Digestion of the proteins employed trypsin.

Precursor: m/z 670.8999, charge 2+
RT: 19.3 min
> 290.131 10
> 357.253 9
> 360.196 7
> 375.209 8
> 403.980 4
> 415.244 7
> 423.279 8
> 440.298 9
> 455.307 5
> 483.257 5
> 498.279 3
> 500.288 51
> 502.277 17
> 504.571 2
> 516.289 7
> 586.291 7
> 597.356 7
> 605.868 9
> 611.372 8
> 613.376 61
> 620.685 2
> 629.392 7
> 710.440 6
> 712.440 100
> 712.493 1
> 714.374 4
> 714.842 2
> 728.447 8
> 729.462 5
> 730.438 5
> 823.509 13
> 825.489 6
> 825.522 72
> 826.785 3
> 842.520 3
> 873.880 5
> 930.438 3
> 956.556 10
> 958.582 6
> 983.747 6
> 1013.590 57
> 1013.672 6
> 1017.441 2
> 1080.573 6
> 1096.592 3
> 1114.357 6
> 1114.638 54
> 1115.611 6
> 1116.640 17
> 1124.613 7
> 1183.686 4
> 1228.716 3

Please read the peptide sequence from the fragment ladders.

Charge 2+ and m/z 670.8999 put the neutral mass of the precursor at 1339.785 Da.

y series (read from the C-terminus; start 19.018, water plus a proton):
y? 500.288: +481.270 = a stretch of undetermined residues
y? 613.376: +113.088 = L/I
y? 712.440: +99.064 = V
y? 825.522: +113.082 = L/I
y? 956.556: +131.034 = M
y? 1013.590: +57.034 = G
y? 1114.638: +101.048 = T
Beyond the last y ion, up to the whole peptide (MH+): 226.15 = a gap consistent with L/I + L/I

b series, N-terminal end first, starting from the mass of a proton (1.007):
b? 516.289: +515.282 = a stretch of undetermined residues
b? 728.447: +212.158 = a gap consistent with L/I + V

The steps fix (226.15 Da)TGMLVL(481.270 Da), where a mass stands for residues that they leave open. Mass does not tell L from I, so L stands for either.

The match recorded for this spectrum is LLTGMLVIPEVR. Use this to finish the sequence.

226.15: LL, 226.168 by calculation
481.270: PEVR, 481.265 by calculation
Total: 1339.790 Da calculated, 1339.785 Da from the precursor.

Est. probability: 0.99
Assigned peaks: y4-NH3 (483.26), b5-H2O (498.28), y4 (500.29), b5 (516.29), b6-H2O (611.37), y5 (613.38), b7-H2O (710.44), y6 (712.44), b7 (728.45), b8-H2O (823.51), y7 (825.52), y8 (956.56), y9 (1013.59), y10 (1114.64)